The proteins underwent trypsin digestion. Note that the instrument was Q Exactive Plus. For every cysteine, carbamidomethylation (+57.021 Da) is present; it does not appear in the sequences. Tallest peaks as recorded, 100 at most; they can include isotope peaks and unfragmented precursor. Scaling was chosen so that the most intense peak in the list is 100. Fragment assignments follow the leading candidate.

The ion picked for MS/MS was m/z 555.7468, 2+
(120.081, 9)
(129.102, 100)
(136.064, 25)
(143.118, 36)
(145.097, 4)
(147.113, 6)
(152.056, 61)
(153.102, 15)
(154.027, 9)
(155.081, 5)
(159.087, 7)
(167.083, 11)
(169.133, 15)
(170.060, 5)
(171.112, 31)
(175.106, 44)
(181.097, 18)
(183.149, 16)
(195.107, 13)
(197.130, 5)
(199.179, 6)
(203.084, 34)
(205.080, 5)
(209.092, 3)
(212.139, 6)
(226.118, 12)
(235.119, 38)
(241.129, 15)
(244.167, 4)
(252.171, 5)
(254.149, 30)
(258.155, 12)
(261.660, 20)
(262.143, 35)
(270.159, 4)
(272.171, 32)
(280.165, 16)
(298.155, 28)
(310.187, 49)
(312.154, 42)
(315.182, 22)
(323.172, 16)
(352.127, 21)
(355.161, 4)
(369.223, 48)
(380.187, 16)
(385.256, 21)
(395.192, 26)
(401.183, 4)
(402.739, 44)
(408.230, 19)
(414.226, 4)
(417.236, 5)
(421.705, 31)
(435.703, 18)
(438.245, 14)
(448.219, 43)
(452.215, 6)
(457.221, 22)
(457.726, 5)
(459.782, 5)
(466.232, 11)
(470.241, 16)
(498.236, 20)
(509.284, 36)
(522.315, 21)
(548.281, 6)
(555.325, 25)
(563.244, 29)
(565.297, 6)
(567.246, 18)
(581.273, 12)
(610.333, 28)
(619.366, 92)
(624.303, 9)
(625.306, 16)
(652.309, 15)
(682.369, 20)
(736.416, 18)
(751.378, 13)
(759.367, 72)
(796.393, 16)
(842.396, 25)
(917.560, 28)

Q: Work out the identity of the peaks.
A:
- y3, 448.219
- y4, 563.244
- y6, 759.367
- y6 2+, 380.187
- b2, 171.112
- b3, 352.127
- y7-H3PO4, 842.396
- y7-H3PO4 2+, 421.705
- y8-H3PO4 2+, 457.221
- b2-H2O, 153.102
- b3-H3PO4, 254.149
- b6-H3PO4, 565.297
- b7-H3PO4, 751.378
- a2, 143.118
- internal PVD, 312.154
- internal VDW, 401.183
- internal PVDW, 498.236
- y8-H3PO4 2+ iso1, 457.726

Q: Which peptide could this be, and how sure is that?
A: VAT[+79.9663]PVDWKD
ID confidence: almost certain

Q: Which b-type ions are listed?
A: b2 and b3.

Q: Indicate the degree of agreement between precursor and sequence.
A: Calc. m/z 555.7470, error -0.4 ppm.